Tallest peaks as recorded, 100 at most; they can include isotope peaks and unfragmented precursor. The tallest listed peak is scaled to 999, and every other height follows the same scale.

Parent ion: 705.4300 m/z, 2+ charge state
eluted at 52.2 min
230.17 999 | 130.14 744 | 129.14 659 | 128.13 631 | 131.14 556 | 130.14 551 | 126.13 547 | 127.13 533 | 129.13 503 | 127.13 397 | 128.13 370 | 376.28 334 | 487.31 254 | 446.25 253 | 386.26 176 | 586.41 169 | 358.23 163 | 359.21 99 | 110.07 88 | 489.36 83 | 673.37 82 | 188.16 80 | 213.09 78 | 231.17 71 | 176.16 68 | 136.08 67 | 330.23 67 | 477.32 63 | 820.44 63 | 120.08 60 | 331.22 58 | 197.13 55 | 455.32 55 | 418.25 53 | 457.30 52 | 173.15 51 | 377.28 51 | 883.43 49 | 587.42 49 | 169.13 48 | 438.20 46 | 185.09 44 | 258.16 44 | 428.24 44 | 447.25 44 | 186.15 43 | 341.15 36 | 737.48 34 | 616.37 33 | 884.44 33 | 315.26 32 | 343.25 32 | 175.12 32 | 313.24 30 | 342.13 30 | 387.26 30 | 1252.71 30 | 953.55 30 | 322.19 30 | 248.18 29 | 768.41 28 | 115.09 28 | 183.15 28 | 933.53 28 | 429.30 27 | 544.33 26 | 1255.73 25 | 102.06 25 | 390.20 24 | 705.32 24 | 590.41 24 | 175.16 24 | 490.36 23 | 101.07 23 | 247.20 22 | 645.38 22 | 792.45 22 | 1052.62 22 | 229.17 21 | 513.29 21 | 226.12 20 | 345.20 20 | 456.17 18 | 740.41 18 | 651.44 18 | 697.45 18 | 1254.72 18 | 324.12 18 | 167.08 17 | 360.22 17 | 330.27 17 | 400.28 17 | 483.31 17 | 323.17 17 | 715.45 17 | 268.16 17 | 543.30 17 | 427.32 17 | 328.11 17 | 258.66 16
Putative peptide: [TMT6plex]-QVSEFLTK[TMT6plex]
Est. probability: 0.99
Mass error: +8.7 ppm
Intensity explained: 72%
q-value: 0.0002
Protein: Inositol hexakisphosphate and diphosphoinositol-pentakisphosphate kinase 1 (Ppip5k1, A2ARP1)
Location: 1102-1109
Neutral mass: 1408.845 Da
Residues whose order the peaks leave open: none
Identified fragments: Q immonium = 101.07; E immonium = 102.06; F immonium = 120.08; reporter ion = 126.13; reporter ion = 127.13; reporter ion = 127.13; reporter ion = 128.13; reporter ion = 128.13; reporter ion = 129.13; reporter ion = 129.14; reporter ion = 130.14; reporter ion = 130.14; reporter ion = 131.14; intact tag = 230.17; intact tag 13C = 231.17; a1 = 330.23; b1 = 358.23; y1 = 376.28; y1 13C = 377.28; EFL internal = 390.20; a2 = 429.30; b2 = 457.30; y2 = 477.32; b3 = 544.33; y3 = 590.41; a4 = 645.38; b4 = 673.37; y4 = 737.48; a5 = 792.45; b5 = 820.44; b6 = 933.53; y6 = 953.55; y7 = 1052.62

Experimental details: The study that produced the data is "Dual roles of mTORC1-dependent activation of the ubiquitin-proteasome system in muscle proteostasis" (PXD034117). The sample material stems from Mus musculus. The sample: material: skeletal muscle. The protease here was trypsin. The data come from Q Exactive HF.